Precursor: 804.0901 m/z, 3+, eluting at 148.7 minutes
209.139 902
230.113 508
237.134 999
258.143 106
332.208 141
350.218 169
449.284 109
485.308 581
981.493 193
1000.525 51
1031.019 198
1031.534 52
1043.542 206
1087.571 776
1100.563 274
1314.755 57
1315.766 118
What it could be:
  HVLVGSLFDEQGKDLSAEPLQK [60%]
Peak annotations:
209.139 902 (a2)
230.113 508 (n/a)
237.134 999 (b2)
258.143 106 (y2-NH3)
332.208 141 (b3-H2O)
350.218 169 (b3)
449.284 109 (b4)
485.308 581 (y4)
981.493 193 (y18(2+))
1000.525 51 (y9)
1031.019 198 (y19(2+))
1031.534 52 (n/a)
1043.542 206 (n/a)
1087.571 776 (y20(2+))
1100.563 274 (n/a)
1314.755 57 (n/a)
1315.766 118 (n/a)

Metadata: Species: Pseudomonas putida KT2440. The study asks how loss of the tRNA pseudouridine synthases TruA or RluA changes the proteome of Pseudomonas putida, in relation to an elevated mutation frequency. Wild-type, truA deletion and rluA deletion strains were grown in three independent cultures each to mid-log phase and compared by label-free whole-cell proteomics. Conditions of this sample: strain: PaW85 (KT2440 isogenic); material: whole cells; genotype: wild type; medium: M9 glucose + casamino acids; time: mid-log phase. Protease for the digest: trypsin. The instrument was LTQ Orbitrap XL.